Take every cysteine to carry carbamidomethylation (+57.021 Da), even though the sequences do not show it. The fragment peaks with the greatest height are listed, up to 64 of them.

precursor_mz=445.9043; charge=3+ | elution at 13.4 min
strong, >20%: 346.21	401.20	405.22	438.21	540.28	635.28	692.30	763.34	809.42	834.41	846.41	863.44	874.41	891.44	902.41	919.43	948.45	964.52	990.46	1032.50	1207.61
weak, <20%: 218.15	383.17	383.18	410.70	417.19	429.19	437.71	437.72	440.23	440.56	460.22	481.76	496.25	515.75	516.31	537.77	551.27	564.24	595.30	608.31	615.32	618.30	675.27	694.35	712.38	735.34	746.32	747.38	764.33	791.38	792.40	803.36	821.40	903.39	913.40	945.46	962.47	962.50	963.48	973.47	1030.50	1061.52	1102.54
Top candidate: KQDRYEAVGAAK
Probability: 99%
Not ruled out: none found
Molecular formula: C57H94N18O19 | Error: -2.4 ppm | Protein: Polyribonucleotide nucleotidyltransferase (pnp, B8GWZ0) | Organism: Caulobacter vibrioides | Observed mass: 1334.691 Da | Residues the ladder does not order: R4-E6, G9-A10
Interpreted peaks: y2 (218.15) | y4 (346.21) | b6^2 (410.70) | b7-NH3^2 (437.71) | p-NH3^3 (440.23) | b9-NH3^2 (515.75) | y6 (516.31) | y10^2 (540.28) | b10-NH3^2 (551.27) | internal DRYE (564.24) | b11^2 (595.30) | b6-NH3 (803.36) | a7 (863.44) | b7-NH3 (874.41) | b7 (891.44) | y9 (964.52) | b8-NH3 (973.47) | b9-NH3 (1030.50) | y11 (1207.61)

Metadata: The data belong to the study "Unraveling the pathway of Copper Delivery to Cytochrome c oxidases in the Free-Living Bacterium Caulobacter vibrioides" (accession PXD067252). The sample is from Caulobacter vibrioides NA1000. Sample details: strain: NA1000; material: whole cells. Proteolysis: trypsin. Instrument for these spectra: timsTOF Pro.